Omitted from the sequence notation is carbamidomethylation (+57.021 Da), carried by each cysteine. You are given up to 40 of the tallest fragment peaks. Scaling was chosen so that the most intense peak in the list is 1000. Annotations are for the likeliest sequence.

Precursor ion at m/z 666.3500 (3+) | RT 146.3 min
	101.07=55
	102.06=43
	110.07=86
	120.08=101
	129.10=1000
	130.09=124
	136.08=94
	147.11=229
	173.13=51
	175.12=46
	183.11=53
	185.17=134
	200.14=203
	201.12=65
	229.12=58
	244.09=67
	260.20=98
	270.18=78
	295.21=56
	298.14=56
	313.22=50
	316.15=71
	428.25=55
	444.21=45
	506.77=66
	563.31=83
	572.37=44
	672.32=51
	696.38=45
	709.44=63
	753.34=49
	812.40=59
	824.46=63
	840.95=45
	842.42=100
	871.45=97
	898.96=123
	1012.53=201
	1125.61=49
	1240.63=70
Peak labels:
  129.10 y1-H2O
  147.11 y1
  200.14 b2
  1012.53 y9
  130.09 y1-NH3
  898.96 y16++
  842.42 y15++
  260.20 y2
  871.45 b8
  110.07 Imm-H
  563.31 y10++
  316.15 internal LDS
  1240.63 y11
  244.09 internal QD
  506.77 y9++
  201.12 internal SL
  709.44 y6
  824.46 y7
  812.40 b15++
  229.12 internal LD
  295.21 b3-H2O
  298.14 internal LDS-H2O
  101.07 Imm-Q
  428.25 b4
  183.11 b2-NH3
  173.13 internal SL-CO
  313.22 b3
  1125.61 y10
  444.21 internal DSLQ
  572.37 y5
Peptide: AKLDSLQDIGMDHQALLK at M+1
Reliability: good, 90%
Modifications: none; Chemical formula: C86H146N24O28S; Share of listed intensity explained: 83%; From protein: Nucleobindin-2 (NUCB2, P80303); Location: 120-137; Protein's organism: Homo sapiens

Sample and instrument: The sample analysed here came from Homo sapiens. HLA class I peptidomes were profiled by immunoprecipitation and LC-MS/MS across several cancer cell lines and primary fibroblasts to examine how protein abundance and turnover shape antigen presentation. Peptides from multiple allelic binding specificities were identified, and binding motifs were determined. Conditions of this sample: material: cells; extract: HLA class I bound peptides (immunoprecipitation); fraction: SCX fraction 2. Dissociation method: HCD.